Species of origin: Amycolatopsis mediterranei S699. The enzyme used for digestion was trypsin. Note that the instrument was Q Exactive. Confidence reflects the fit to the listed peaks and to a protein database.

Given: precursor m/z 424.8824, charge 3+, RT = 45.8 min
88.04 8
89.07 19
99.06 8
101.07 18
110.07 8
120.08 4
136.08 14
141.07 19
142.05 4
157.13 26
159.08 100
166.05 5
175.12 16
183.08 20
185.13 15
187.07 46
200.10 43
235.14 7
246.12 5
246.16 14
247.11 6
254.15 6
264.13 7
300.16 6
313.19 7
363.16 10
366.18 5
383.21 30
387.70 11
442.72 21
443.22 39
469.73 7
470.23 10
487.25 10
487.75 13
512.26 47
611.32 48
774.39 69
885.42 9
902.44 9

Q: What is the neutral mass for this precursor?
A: Neutral mass: 1271.625 Da; formula: (m/z − 1.00728) × 3.

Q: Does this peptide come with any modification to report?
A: None to report.

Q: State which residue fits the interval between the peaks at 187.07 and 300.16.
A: The gap comes to 113.09. The residue that fits is leucine or isoleucine (L/I), residue mass 113.08.

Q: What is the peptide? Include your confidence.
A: DALAQYVEHAR
Posterior probability: 99%

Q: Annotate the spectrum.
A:
y1	175.12
y2	246.16
y3	383.21
y4	512.26
y5	611.32
y6	774.39
y6^2	387.70
y7	902.44
y8^2	487.25
b2	187.07
b3	300.16
y3-17	366.18
y7-17	885.42
y7-18^2	442.72
a1	88.04
a2	159.08
int(AL-28)	157.13
int(AL)	185.13
int(AQ)	200.10
int(LAQ)	313.19
int(AQY)	363.16
imm Q	101.07
imm H	110.07
imm Y	136.08